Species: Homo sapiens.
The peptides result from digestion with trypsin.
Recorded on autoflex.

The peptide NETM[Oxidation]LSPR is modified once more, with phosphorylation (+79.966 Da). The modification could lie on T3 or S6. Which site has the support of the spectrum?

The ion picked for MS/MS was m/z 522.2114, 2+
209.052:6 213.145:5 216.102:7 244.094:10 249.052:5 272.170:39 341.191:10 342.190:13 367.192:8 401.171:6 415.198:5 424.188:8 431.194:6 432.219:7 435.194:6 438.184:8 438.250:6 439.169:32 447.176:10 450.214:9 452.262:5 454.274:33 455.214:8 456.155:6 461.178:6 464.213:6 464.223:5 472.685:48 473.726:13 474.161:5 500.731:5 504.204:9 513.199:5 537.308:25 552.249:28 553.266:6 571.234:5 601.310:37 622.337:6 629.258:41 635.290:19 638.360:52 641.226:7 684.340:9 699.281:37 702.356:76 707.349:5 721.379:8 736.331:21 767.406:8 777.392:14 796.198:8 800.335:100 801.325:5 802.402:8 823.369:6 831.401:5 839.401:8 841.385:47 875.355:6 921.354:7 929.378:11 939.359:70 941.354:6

The modification must be on S6, not on T3, to fit y3 at 439.169, y4 at 552.249 and y5 at 699.281. The residue carrying it is S6: NETM[Oxidation]LS[Phospho]PR.

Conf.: confident
Peaks accounted for: y2 (272.17), y3 (439.17), y4 (552.25), y5 (699.28), y6 (800.34), y7 (929.38), b2 (244.09), y3-H3PO4 (341.19), y4-H3PO4 (454.27), y5-H3PO4 (601.31), y5-CH4SO (635.29), y6-H3PO4 (702.36), y7-H3PO4 (831.40), b4-H2O (474.16), a2 (216.10)